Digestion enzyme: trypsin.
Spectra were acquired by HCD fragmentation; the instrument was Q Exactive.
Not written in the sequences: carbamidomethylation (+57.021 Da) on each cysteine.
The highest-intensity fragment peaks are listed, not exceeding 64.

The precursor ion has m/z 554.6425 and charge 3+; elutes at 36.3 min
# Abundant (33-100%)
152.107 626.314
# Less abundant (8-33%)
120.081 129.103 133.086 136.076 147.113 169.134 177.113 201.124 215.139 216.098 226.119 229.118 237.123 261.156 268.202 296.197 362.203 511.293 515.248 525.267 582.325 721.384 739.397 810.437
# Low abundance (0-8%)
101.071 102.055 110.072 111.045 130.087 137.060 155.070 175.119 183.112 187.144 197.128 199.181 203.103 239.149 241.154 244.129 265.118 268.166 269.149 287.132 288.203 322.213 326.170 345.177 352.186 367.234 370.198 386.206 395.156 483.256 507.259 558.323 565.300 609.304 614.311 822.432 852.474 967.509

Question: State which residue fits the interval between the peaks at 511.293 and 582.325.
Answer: The gap equals 71.032 and corresponds to alanine (A), which has a residue mass of 71.037.

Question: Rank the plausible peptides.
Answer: K(cr)VSQALDILTYTNK
ID confidence: very high

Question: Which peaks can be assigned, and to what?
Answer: 101.071: imm Q, 129.103: y1-H2O, 130.087: y1-NH3, 136.076: imm Y, 147.113: y1, 169.134: a1, 183.112: b3-H2O^2, 187.144: internal LT-CO, 197.128: internal LT-H2O, 201.124: internal LD-CO, 215.139: internal LT, 216.098: internal SQ, 229.118: internal LD, 237.123: internal TY-CO, 244.129: y2-NH3, 261.156: y2, 265.118: internal TY, 268.202: a2, 287.132: internal SQA, 296.197: b2, 345.177: y3-NH3, 362.203: y3, 386.206: internal VSQA, 507.259: y4-H2O, 511.293: b4, 525.267: y4, 565.300: b5-NH3, 582.325: b5, 626.314: y5, 721.384: y6-H2O, 739.397: y6, 810.437: b7, 967.509: y8

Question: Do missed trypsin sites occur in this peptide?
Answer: No missed sites.